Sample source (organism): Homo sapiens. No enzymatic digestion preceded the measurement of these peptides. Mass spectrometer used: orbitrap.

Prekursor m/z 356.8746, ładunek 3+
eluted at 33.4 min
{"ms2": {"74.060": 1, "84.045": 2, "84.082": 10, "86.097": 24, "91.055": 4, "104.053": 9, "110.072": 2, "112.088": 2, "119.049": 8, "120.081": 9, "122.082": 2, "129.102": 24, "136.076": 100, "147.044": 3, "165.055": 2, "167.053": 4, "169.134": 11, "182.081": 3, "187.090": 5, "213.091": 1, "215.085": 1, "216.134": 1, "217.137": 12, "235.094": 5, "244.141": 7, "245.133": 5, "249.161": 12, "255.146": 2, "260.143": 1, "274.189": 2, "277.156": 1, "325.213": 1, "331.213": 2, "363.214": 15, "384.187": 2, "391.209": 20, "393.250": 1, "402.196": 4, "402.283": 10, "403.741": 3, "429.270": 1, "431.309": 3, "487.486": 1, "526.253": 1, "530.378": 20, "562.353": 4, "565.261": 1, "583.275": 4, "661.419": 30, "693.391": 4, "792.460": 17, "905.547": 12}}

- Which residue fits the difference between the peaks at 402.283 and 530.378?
  The residue mass of lysine (K) is 128.095, which matches the gap of 128.095.

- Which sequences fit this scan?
  - YLMMKKRV (prob. 99%)

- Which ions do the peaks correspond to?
  274.189: y2, 402.283: y3, 530.378: y4, 661.419: y5, 331.213: y5(2+), 792.460: y6, 905.547: y7, 277.156: b2, 249.161: a2, 217.137: LM-CO internal, 245.133: LM internal, 260.143: MK internal, 84.082: immonium K-NH3, 86.097: immonium L/I, 104.053: immonium M, 112.088: immonium R-NH3, 136.076: immonium Y

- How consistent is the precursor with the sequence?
  The error is +3.4 ppm, given a calculated m/z of 356.8734.

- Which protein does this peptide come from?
  Dual specificity protein phosphatase 4 (DUSP4, Q13115), residues 294 to 301.

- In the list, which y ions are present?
  y2, y3, y4, y5, y6 and y7.